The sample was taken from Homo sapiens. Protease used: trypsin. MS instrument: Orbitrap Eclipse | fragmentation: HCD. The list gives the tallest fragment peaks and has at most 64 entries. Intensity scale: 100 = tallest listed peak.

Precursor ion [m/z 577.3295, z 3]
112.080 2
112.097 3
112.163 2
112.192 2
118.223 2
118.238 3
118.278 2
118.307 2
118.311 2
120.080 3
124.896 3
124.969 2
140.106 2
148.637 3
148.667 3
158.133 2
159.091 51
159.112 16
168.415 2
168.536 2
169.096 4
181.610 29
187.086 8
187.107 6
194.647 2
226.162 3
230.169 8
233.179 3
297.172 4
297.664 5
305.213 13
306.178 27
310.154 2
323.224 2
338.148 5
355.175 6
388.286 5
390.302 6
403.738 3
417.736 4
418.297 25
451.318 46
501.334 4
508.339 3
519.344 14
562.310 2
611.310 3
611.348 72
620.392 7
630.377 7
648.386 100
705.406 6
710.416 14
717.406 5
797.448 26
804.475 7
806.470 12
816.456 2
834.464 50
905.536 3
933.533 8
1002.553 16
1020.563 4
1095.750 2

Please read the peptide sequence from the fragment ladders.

A neutral mass of 1728.967 Da follows from the precursor at m/z 577.3295 with charge 3+.

y ladder, read from the C-terminal end, beginning with water plus a proton (19.018):
y1 451.318: +432.300 = K(+304.21)
y2 611.348: +160.030 = C(+57.02)
y3 710.416: +99.068 = V
y4 797.448: +87.032 = S
From the last y ion to the intact peptide (MH+): 932.53 = a stretch of undetermined residues

b ions, from the N-terminus, starting at a proton (1.007):
b1 418.297: +417.290 = L/I with the terminal +304.21
b2 519.344: +101.047 = T
b3 648.386: +129.042 = E
b4 834.464: +186.078 = W
b5 933.533: +99.069 = V
b6 1020.563: +87.030 = S
Last b ion to MH+ minus water: 691.40 = a stretch of undetermined residues

The match is [+304.2071]-ITEWVSVC[+57.0215]K[+304.2071] (calculated mass 1728.973 Da). The steps do not tell L from I, so the letters chosen there are not shown by the ladders.

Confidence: 0.99
Ion assignments: imm(W) = 159.09 | internal VS-CO = 159.11 | internal VS-H2O = 169.10 | internal VS = 187.11 | y(1)++ = 226.16 | y(2)-NH3++ = 297.66 | intact tag = 305.21 | y(2)++ = 306.18 | a(1)+ = 390.30 | b(1)+ = 418.30 | y(1)+ = 451.32 | b(2)-H2O+ = 501.33 | b(2)+ = 519.34 | y(2)+ = 611.35 | a(3)+ = 620.39 | b(3)-H2O+ = 630.38 | b(3)+ = 648.39 | y(3)+ = 710.42 | y(4)+ = 797.45 | a(4)+ = 806.47 | b(4)-H2O+ = 816.46 | b(4)+ = 834.46 | a(5)+ = 905.54 | b(5)+ = 933.53 | b(6)-H2O+ = 1002.55 | b(6)+ = 1020.56